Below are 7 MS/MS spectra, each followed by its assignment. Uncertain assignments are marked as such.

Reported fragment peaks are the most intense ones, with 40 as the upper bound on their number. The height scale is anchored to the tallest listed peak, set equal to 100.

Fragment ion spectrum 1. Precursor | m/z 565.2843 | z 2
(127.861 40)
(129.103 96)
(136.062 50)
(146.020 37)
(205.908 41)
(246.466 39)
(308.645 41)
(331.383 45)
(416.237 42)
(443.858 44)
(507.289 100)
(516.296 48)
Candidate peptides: not identified

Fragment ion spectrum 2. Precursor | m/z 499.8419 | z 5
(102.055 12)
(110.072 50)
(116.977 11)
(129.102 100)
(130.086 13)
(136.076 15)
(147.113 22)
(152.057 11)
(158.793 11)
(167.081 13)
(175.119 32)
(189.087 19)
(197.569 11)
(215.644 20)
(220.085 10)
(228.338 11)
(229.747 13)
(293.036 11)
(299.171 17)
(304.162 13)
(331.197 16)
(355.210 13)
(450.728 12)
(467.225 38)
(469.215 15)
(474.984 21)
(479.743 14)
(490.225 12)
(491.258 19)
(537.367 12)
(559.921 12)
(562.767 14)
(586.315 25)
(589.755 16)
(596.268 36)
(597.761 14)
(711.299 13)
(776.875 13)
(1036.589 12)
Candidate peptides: no peptide assigned

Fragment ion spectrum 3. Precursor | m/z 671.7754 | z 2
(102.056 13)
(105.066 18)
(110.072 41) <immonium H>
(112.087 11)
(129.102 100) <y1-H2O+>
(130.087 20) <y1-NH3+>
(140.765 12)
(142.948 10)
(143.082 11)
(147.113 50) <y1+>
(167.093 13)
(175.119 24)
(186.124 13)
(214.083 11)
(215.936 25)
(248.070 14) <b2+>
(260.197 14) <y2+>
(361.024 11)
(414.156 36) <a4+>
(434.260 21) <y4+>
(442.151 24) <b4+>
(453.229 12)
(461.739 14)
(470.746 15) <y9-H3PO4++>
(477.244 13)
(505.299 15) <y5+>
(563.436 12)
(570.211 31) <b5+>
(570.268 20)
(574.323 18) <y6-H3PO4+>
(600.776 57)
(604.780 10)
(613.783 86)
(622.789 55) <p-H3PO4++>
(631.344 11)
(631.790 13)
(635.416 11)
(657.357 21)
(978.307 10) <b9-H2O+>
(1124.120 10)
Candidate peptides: {"SC[Carbamidomethyl]GHQTS[Phospho]ASSLK": "moderate", "SC[Carbamidomethyl]GHQT[Phospho]SASSLK": "very weak"}
Localization is not certain.

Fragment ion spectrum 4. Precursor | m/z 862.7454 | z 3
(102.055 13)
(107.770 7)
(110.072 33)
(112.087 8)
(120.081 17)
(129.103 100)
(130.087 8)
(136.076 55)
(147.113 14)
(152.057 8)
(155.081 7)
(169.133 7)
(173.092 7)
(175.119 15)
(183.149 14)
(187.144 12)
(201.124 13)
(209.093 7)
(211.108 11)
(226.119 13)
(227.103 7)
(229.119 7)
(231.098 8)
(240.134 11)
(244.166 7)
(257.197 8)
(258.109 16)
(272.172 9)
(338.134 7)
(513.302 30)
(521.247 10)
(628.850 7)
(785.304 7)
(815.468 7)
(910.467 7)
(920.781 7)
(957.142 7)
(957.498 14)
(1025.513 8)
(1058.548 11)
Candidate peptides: not identified

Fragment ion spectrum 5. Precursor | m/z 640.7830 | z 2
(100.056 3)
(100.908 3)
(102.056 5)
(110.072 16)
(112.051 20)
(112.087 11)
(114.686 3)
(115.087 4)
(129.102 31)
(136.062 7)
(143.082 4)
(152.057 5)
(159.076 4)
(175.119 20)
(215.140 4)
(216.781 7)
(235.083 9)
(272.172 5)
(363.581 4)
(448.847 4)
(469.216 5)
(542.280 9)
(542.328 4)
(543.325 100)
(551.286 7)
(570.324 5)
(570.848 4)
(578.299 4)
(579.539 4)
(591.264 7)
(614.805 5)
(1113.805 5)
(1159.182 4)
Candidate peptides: unidentified

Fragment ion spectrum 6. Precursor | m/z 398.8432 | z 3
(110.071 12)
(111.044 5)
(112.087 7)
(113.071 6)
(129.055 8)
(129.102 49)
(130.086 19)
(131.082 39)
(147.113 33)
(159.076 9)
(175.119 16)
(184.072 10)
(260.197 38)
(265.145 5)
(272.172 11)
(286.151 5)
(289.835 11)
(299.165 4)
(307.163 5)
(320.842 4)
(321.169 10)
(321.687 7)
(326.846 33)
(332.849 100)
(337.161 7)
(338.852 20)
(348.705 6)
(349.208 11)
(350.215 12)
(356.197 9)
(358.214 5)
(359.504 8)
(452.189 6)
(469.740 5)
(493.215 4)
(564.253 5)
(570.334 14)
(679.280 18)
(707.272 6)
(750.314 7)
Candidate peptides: unknown

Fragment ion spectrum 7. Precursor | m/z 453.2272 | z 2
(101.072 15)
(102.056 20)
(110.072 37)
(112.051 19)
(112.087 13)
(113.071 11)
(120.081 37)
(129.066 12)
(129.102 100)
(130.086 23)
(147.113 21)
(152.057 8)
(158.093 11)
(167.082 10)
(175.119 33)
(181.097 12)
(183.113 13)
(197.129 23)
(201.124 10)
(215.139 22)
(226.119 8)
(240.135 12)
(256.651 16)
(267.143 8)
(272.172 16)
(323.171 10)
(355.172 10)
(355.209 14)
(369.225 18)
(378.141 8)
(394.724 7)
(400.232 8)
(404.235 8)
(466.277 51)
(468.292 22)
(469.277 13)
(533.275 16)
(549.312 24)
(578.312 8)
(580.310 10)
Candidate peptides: none found

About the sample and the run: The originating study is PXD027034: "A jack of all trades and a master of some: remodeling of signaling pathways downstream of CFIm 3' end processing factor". Organism(s): Homo sapiens. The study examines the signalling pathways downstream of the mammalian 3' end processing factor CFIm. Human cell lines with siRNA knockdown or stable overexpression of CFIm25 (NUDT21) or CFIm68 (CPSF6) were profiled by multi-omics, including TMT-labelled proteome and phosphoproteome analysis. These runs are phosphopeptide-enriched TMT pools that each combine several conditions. The instrument used was Q Exactive HF.